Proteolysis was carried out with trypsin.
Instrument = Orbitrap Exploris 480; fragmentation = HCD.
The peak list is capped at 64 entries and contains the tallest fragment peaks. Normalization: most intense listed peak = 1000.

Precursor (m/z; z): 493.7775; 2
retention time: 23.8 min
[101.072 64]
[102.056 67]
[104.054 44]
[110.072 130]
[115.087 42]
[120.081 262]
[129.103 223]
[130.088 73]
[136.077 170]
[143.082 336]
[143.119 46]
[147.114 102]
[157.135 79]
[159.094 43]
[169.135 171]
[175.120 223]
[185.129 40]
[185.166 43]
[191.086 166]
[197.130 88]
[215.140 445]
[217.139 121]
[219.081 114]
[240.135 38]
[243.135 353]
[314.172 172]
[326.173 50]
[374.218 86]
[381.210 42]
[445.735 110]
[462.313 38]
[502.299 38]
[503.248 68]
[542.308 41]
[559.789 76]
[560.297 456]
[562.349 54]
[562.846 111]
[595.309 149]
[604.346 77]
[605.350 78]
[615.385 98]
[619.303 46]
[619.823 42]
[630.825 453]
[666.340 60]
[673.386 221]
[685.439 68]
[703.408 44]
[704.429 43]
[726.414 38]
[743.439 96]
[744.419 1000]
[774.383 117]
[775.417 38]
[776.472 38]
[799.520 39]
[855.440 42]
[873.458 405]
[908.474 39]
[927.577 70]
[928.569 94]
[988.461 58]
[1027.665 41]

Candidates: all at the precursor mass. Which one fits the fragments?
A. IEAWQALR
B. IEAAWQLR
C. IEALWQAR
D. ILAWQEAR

The answer is C, IEALWQAR. The b and y ion matches total 6 for A, 6 for B, 8 for C and 3 for D.

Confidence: 99%
Peaks accounted for: {"y6": 744.42, "y4": 560.30, "a2": 215.14, "y7": 873.46, "b2": 243.14, "y1": 175.12, "y5": 673.39, "b3": 314.17, "y3": 374.22, "int. AL-CO": 157.14, "immonium E": 102.06, "immonium Q": 101.07, "immonium W": 159.09, "int. AL": 185.13}